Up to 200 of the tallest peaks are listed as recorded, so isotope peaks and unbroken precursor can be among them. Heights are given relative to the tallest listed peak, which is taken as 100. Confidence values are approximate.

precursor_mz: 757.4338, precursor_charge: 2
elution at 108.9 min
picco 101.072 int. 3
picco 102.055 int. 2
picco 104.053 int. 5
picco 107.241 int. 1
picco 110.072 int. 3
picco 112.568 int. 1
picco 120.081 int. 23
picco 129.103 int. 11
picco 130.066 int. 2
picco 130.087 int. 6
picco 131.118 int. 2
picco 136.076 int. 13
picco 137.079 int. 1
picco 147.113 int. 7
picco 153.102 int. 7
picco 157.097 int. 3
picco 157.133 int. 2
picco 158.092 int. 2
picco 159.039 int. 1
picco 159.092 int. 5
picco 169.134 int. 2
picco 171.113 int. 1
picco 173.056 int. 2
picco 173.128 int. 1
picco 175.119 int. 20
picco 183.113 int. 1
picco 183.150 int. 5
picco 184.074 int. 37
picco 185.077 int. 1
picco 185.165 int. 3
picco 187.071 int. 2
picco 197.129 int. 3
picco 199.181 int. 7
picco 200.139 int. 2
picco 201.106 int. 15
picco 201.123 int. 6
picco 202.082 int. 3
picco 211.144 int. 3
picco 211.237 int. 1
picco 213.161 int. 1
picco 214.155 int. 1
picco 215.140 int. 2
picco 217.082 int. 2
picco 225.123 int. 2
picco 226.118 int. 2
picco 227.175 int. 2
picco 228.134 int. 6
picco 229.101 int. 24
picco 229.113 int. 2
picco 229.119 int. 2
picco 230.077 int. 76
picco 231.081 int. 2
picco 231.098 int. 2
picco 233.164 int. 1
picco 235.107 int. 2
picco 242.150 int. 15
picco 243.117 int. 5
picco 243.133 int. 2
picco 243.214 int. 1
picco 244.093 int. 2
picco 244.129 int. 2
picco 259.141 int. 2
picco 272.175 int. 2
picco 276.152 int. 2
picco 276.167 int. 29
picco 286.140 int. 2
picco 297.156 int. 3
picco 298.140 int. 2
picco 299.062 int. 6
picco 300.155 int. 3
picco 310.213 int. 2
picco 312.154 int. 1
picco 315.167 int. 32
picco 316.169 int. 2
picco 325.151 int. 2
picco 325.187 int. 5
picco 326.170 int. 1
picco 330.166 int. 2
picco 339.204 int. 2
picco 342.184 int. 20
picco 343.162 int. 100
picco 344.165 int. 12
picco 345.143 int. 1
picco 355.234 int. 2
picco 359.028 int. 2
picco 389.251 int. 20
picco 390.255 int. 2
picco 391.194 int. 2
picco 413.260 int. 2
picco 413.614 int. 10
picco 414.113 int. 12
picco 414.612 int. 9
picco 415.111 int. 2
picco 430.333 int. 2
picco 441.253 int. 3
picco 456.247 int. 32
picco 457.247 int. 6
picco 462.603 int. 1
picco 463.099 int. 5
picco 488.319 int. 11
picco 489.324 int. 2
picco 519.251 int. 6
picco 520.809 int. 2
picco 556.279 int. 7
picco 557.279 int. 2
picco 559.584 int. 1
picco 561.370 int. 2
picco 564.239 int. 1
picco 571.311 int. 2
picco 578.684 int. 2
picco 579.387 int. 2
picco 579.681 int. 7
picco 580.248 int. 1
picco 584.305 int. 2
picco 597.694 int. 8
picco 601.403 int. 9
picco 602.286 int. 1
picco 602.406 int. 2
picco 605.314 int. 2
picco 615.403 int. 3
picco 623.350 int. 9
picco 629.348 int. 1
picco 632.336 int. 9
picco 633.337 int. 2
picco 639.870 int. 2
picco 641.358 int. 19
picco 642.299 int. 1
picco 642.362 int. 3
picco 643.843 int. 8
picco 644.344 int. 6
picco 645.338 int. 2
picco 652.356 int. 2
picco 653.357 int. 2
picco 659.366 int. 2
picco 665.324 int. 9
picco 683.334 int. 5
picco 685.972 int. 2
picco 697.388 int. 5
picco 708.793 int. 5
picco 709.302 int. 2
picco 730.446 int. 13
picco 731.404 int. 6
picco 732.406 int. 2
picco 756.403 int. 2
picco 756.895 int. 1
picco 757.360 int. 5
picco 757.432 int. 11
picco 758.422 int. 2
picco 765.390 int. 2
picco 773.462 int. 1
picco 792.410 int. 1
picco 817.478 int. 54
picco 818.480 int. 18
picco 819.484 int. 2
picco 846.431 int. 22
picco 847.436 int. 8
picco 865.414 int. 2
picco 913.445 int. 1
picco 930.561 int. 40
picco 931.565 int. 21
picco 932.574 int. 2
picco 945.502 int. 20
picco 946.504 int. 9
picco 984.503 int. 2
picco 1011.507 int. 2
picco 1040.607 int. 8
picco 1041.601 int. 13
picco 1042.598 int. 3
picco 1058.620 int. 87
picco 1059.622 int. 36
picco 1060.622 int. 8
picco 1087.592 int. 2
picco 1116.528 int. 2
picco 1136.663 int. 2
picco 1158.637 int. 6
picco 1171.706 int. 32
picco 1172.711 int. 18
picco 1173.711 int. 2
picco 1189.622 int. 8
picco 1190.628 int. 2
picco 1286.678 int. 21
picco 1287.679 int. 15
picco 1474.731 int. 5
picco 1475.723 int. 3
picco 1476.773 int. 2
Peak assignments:
343.162	b3
1058.620	y9
230.077	b2
817.478	y7
930.561	y8
1059.622	y9 isotope
1171.706	y10
315.167	a3
456.247	b4
276.167	y2
931.565	y8 isotope
389.251	y3
175.119	y1
1172.711	y10 isotope
818.480	y7 isotope
242.150	int IQ
1041.601	y9-NH3
730.446	y6
344.165	b3 isotope
757.432	prec^2
488.319	y4
601.403	y5
1040.607	y9-H2O
1060.622	y9 2nd isotope
199.181	int LI-CO
201.123	int LS
457.247	b4 isotope
697.388	b6
1042.598	y9-NH3 isotope
185.165	int IV-CO
101.072	Imm-Q
202.082	a2
197.129	int LT-H2O
584.305	b5
243.133	int EI
227.175	int LI
215.140	int LT
231.081	b2 isotope
102.055	Imm-E
259.141	y2-NH3
225.123	int EI-H2O
932.574	y8 2nd isotope
819.484	y7 2nd isotope
390.255	y3 isotope
489.324	y4 isotope
355.234	int LIQ
316.169	a3 isotope
602.406	y5 isotope
325.151	b3-H2O
158.092	y1-NH3
520.809	y9-H2O^2
330.166	int LSE
217.082	int SE
1173.711	y10 2nd isotope
159.039	b1
183.113	int LS-H2O
214.155	int IQ-CO
213.161	int IV
312.154	int LSE-H2O
173.128	int LS-CO
Matches:
1) [Carbamyl]-DALIQLSEIVLTR [0.99]
Mods: carbamylation on the N-terminus; Monoisotopic mass: 1512.8512 Da; Share of listed intensity explained: 57%; Bond coverage: 12 of 12; Protein match: All trans-polyprenyl-diphosphate synthase PDSS1 (PDSS1, Q5T2R2); Position in protein: 401-413; Organism: Homo sapiens; Measured neutral mass: 1512.853 Da; Residues the ladder does not order: none

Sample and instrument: Sample organism: Homo sapiens. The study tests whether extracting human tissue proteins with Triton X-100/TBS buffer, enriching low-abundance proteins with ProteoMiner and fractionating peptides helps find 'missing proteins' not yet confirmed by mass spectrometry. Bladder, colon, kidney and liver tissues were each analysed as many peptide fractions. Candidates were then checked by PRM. Protein cleavage by trypsin. Fragmentation technique: HCD.